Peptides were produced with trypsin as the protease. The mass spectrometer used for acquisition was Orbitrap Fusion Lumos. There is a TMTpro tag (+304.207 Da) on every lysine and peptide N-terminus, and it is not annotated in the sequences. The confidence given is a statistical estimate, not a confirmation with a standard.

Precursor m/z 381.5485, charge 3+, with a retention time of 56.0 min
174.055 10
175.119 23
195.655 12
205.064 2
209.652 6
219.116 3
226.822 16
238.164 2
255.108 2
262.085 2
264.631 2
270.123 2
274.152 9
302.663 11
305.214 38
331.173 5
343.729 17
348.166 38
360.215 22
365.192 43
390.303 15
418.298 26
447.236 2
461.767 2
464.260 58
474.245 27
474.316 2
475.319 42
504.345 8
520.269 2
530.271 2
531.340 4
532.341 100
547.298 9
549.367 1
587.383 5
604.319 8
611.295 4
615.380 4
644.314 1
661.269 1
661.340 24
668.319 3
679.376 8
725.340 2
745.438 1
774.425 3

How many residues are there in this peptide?
Its length is 7 residues.

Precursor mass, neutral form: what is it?
Taking the proton mass 1.00728 off the m/z and then multiplying by 3 gives 1141.624 Da.

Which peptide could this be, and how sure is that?
LGGM(+15.99)VW(+3.99)R, fairly high

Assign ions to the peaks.
- 175.12: y1
- 205.06: internal GM(+15.99)
- 262.09: internal GGM(+15.99)
- 305.21: tag ion
- 348.17: y2-NH3
- 360.22: precursor-CH4SO(3+)
- 365.19: y2
- 390.30: a1
- 418.30: b1
- 447.24: y3-NH3
- 464.26: y3
- 475.32: b2
- 504.35: a3
- 532.34: b3
- 547.30: y4-CH4SO
- 604.32: y5-CH4SO
- 611.30: y4
- 615.38: b4-CH4SO
- 661.34: y6-CH4SO
- 668.32: y5
- 679.38: b4
- 725.34: y6

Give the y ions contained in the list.
y1, y2, y3, y4, y5 and y6.

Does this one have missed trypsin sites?
None.

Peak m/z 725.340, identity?
The peak at m/z 725.340 comes from y6, that is, the last 6 residues (GGMVWR), charge 1+.

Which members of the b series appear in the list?
b1, b2, b3 and b4.